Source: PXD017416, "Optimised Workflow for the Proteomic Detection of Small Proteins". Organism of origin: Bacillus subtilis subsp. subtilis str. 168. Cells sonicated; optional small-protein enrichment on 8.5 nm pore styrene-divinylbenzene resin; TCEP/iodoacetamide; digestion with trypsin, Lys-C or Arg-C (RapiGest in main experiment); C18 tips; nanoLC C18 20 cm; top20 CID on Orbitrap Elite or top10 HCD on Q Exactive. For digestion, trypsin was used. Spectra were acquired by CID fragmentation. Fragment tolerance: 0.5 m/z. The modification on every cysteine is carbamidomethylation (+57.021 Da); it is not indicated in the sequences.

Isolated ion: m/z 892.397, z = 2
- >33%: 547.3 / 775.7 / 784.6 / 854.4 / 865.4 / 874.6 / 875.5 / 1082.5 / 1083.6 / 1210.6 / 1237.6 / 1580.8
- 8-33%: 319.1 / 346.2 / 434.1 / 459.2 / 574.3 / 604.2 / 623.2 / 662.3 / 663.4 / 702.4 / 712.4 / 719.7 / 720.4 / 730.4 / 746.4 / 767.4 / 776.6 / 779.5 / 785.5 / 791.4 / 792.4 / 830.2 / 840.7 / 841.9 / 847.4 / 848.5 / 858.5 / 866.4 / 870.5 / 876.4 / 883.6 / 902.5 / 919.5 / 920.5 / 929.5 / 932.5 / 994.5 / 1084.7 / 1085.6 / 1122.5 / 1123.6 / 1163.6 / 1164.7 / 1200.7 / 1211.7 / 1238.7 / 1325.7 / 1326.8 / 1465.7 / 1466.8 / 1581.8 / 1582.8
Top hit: TDEIDKYQEDLDDGK
Conf.: near certain
Modified residues: none; Molecular formula: C74H114N18O33; Calculated monoisotopic mass: 1782.7796 Da; Explained intensity: 57%; Source protein: Stress response protein YsnF (ysnF, P94560); Organism: Bacillus subtilis; Neutral mass: 1782.779 Da
What each peak is:
784.6,y_13++
1082.5,y_9+
1083.6,y_9+ isotope
1580.8,b_13+
547.3,y_5+
1237.6,b_10+
865.4,b_7+
1210.6,y_10+
791.4,y_7+
883.6,parent-H2O++
662.3,y_6+
1465.7,b_12+
1581.8,b_13+ isotope
1325.7,y_11+
346.2,b_3+
1238.7,b_10+ isotope
1122.5,b_9+
1211.7,y_10+ isotope
1466.8,b_12+ isotope
919.5,y_8+
574.3,b_5+
702.4,b_6+
319.1,y_3+
459.2,b_4+
434.1,y_4+
866.4,b_7+ isotope
847.4,b_7-H2O+
841.9,y_14++
792.4,y_7+ isotope
920.5,y_8+ isotope
1123.6,b_9+ isotope